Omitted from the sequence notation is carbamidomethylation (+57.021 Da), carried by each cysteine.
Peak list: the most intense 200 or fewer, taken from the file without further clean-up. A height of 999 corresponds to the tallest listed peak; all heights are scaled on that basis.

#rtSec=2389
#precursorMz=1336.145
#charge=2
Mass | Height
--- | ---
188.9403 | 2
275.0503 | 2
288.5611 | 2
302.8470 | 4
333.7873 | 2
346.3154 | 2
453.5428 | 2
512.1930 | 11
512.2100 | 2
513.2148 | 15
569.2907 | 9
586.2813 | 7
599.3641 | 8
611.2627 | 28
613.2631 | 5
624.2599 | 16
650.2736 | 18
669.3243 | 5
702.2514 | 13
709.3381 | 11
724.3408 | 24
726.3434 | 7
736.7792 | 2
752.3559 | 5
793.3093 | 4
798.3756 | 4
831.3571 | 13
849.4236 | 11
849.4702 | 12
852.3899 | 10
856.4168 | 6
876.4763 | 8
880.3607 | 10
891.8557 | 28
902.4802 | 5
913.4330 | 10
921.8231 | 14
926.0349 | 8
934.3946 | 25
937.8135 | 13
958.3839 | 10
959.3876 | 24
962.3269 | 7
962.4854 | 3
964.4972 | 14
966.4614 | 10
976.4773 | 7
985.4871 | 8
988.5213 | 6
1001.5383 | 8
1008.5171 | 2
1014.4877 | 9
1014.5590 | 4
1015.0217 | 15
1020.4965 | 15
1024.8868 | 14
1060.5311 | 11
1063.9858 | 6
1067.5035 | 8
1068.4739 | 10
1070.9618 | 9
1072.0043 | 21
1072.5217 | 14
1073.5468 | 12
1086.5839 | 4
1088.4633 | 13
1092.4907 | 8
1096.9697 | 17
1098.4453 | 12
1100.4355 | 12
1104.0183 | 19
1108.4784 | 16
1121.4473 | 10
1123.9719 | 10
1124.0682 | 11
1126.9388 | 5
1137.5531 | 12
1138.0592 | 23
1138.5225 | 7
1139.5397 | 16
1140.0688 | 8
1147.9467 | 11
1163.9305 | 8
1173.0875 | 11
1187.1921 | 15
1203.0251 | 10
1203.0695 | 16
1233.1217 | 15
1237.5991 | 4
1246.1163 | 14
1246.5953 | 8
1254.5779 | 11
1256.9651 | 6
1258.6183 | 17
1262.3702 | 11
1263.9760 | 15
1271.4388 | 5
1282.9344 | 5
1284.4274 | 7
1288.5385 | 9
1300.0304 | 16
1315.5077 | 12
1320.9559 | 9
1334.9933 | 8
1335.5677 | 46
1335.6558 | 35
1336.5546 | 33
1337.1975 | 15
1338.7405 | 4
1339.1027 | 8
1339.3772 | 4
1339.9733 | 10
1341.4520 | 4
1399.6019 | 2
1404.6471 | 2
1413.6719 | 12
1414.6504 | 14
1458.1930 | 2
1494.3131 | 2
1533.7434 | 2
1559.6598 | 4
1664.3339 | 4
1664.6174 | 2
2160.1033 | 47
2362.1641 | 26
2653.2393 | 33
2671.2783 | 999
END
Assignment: ASNSTYKPLPQAGAFGEEVIVNSEY
Chance of being right: 0.90
Other possibilities: none close
Modifications: none
Calculated monoisotopic mass: 2670.2813 Da
Matched intensity: 51%
Protein: Class B acid phosphatase (aphA, P0AE22)
Protein positions: 213-237
Observed mass: 2670.275 Da
Order taken from the database: A1-Y6, P10-A12, G13-F15, G16-V19, S23-Y25
Ion assignments: 512.1930 (y4), 611.2627 (y5 +V), 724.3408 (y6 +I), 1138.5225 (y10), 1413.6719 (y13 +GAF), 624.2599 (b6), 752.3559 (b7 +K), 849.4236 (b8 +P), 962.4854 (b9 +L), 1258.6183 (b12 +PQA), 1533.7434 (b15 +GAF), 2160.1033 (b21), 1137.5531 (b22^2 +N), 2671.2783 (prec), 1138.0592 (b22^2+i)

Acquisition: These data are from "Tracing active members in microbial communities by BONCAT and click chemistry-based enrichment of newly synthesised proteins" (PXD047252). The study's record names Saccharomyces cerevisiae and Escherichia coli str. K-12 substr. W3110. Recorded for this sample: extract: newly synthesised protein eluate (amino acid-blocked streptavidin beads). Protein digestion was performed with trypsin. The instrument in this experiment was Bruker Daltonics timsTOF series.